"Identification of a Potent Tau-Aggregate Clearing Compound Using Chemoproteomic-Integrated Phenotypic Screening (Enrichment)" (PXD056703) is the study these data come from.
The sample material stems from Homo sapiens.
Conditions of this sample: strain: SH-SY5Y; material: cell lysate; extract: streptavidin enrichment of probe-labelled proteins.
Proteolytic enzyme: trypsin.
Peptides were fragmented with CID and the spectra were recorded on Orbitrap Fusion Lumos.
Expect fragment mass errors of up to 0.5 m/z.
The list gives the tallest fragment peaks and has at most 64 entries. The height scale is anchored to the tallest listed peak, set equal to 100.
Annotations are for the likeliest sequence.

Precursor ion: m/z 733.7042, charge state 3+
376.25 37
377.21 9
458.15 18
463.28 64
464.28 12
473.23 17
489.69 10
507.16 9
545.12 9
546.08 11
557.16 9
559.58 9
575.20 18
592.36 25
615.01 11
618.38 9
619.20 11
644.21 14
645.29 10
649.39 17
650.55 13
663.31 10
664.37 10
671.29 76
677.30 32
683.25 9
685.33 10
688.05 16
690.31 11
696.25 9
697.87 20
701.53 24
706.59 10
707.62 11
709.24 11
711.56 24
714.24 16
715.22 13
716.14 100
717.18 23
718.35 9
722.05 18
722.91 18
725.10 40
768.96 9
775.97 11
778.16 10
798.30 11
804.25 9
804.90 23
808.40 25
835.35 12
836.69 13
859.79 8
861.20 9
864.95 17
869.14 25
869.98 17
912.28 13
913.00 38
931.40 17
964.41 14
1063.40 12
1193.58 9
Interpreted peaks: [(463.28, "y2"), (376.25, "y1"), (592.36, "y3"), (869.14, "b18++"), (711.56, "b15++"), (649.39, "b8"), (964.41, "b11"), (464.28, "y2 13C"), (835.35, "b10"), (1063.40, "b12"), (775.97, "y12++"), (663.31, "y4"), (768.96, "b16++"), (507.16, "b6"), (377.21, "y1 13C")]
Matches:
1. VAPAPAAADAEVEQTDAESK[TMT6plex], probability 99%
Chemical formula: C90[13C]4H152N23[15N]O36
Monoisotopic mass: 2198.0906 Da
Precursor error: +0.1 ppm
Backbone bonds with an ion: 10 of 19
Protein match: A-kinase anchor protein 8 (AKAP8, O43823)
Taxon: Homo sapiens
Order not fixed by the main ion series: V1-A6, D9-A10, E13-T15